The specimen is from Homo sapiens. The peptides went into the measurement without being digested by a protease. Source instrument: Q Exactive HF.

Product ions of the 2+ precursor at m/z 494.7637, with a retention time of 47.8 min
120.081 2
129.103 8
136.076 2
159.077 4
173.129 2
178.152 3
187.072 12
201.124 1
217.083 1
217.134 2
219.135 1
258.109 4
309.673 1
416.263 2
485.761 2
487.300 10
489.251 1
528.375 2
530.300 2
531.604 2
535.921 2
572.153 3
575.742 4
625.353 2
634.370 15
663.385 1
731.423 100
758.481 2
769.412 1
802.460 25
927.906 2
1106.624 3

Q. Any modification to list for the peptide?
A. No modification to report.

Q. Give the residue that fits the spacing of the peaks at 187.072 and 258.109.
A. Gap of 71.037 observed, consistent with residue mass 71.037 for alanine (A).

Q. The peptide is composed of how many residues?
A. It contains 9 residues.

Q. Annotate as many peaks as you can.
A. 416.263 y3, 487.300 y4, 634.370 y5, 731.423 y6, 802.460 y7, 187.072 b2, 258.109 b3, 159.077 a2, 485.761 precursor-18(2+), 120.081 imm(F)

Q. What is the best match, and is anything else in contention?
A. {"GEAPFAQRI": "99%"}

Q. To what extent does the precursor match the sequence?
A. The calculated m/z equals 494.7642; accordingly, the error equals -0.9 ppm.

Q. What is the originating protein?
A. Cytochrome c oxidase assembly factor 3 homolog, mitochondrial (COA3, Q9Y2R0), residues 15 to 23.

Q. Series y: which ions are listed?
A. y3, y4, y5, y6 and y7.